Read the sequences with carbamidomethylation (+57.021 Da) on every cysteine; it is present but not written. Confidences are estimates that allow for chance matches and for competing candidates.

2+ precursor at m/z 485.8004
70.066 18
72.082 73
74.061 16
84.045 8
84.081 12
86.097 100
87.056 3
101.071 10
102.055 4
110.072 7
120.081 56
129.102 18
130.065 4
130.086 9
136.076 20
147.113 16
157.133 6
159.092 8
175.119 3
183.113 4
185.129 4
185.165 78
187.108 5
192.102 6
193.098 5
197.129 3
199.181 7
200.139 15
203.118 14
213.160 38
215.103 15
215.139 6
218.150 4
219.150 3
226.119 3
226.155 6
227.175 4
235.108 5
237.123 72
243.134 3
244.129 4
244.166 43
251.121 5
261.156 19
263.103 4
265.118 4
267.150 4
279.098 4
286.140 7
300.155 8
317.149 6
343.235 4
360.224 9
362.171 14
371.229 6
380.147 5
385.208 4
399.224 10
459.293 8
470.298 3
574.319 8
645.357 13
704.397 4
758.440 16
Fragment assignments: 72.08 is imm(V), 84.08 is imm(K-NH3), 86.10 is imm(L/I), 87.06 is imm(N), 129.10 is y1-H2O, 130.09 is y1-NH3, 147.11 is y1, 157.13 is int(LA-CO), 185.13 is int(LA), 185.17 is a2, 187.11 is int(DV-CO), 199.18 is int(LL-CO), 213.16 is b2, 215.10 is int(DV), 227.18 is int(LL), 244.13 is y2-NH3, 261.16 is y2, 286.14 is int(ADV), 300.16 is int(LAD), 360.22 is y3, 385.21 is int(ADVV), 399.22 is int(LADV), 459.29 is y4, 574.32 is y5, 645.36 is y6, 758.44 is y7
Match: VLLADVVNK
P(correct): 0.99
PTMs: none
Monoisotopic mass: 969.5859 Da
Intensity explained: 55%
Organism: Dicentrarchus labrax

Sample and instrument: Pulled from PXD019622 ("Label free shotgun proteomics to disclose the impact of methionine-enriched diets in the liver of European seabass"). The origin of the sample is Dicentrarchus labrax. Sample conditions: material: liver; time: 85 days of feeding. Proteins were cut into peptides with trypsin. Instrument: Q Exactive.